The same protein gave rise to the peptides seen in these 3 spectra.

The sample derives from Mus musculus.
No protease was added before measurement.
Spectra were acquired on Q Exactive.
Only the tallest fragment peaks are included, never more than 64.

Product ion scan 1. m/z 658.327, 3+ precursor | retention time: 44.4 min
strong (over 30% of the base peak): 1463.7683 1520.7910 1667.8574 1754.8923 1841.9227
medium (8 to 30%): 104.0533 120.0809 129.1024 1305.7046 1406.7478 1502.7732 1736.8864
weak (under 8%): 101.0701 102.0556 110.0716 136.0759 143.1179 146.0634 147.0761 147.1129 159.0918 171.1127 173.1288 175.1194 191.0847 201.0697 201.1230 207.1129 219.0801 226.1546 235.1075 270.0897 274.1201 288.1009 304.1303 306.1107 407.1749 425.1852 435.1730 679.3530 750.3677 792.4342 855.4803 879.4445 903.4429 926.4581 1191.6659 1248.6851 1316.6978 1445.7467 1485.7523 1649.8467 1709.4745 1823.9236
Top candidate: MSSFGGTGGGSVRIGSGGVFR
Confidence in the match: 0.99
Alternatives: none
Peaks accounted for:
104.05,immonium M
120.08,immonium F
143.12,int(IG-28)
171.11,int(IG)
175.12,y1
191.08,a2
201.07,b2-18
207.11,int(SF-28)
219.08,b2
235.11,int(SF)
288.10,b3-18
306.11,b3
435.17,b4-18
679.35,y7
792.43,y8
1191.67,y12
1248.69,y13
1305.70,y14
1406.75,y15
1445.75,y16-18
1463.77,y16
1502.77,y17-18
1520.79,y17
1649.85,y18-18
1667.86,y18
1736.89,y19-18
1754.89,y19
1823.92,y20-18
1841.92,y20

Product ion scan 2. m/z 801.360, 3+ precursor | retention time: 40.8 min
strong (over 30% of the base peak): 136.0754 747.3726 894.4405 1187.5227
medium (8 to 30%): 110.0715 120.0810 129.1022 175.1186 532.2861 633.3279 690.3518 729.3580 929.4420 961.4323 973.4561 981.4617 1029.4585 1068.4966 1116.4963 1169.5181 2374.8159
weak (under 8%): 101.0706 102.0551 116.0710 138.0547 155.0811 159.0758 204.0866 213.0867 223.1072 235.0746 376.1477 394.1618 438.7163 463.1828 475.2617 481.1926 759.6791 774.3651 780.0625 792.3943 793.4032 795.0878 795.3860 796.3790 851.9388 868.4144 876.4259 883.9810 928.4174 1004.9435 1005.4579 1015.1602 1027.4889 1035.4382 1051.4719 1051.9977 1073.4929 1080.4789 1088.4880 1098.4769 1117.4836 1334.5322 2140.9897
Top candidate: (ac)-TSYSYRQTSAM(ox)SSFGGTGGGSVR
Confidence in the match: 0.99
Alternatives: none
Peaks accounted for:
101.07,immonium Q
116.07,a1
120.08,immonium F
136.08,immonium Y
159.08,int(SA)
175.12,y1
213.09,b2-18
235.07,int(M(ox)S)
376.15,b3-18
394.16,b3
438.72,y10-18(2+)
463.18,b4-18
475.26,y5
481.19,b4
532.29,y6
633.33,y7
690.35,y8
729.36,y9-18
747.37,y9
876.43,y10-18
894.44,y10
928.42,b7
929.44,y19-64(2+)
961.43,y19(2+)
981.46,y11
1004.94,y20(2+)
1029.46,b8
1051.47,y12-17
1068.50,y12
1098.48,b9-18
1116.50,b9
1169.52,b10-18
1187.52,b10

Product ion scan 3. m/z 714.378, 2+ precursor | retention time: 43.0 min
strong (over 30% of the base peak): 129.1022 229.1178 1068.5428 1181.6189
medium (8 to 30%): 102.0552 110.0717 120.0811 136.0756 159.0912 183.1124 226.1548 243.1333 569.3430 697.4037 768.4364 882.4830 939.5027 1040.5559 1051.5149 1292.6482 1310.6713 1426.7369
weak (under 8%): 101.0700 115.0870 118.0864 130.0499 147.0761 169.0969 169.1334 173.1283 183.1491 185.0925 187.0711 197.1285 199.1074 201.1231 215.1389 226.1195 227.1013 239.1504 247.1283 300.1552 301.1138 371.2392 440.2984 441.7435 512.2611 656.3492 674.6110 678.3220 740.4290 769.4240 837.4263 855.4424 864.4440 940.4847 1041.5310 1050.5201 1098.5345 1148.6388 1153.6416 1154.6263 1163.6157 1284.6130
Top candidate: VRALEQANGELEV
Confidence in the match: 0.99
Alternatives: none
Peaks accounted for:
101.07,immonium Q
102.06,immonium E
118.09,y1
187.07,int(GE)
215.14,int(LE-28)
229.12,y2-18
239.15,b2-17
243.13,int(LE)
247.13,y2
300.16,int(GEL)
301.11,int(NGE)
440.30,b4
441.74,b8(2+)
569.34,b5
697.40,b6
768.44,b7
882.48,b8
939.50,b9
1040.56,a10
1051.51,b10-17
1068.54,b10
1163.62,b11-18
1181.62,b11
1310.67,b12

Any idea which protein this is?
Keratin, type I cytoskeletal 19 (Krt19, P19001).

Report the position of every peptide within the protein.
TSYSYRQTSAMSSFGGTGGGSVR (2-24), MSSFGGTGGGSVRIGSGGVFR (12-32), VRALEQANGELEV (101-113).

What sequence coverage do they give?
44 of 403 residues (11%).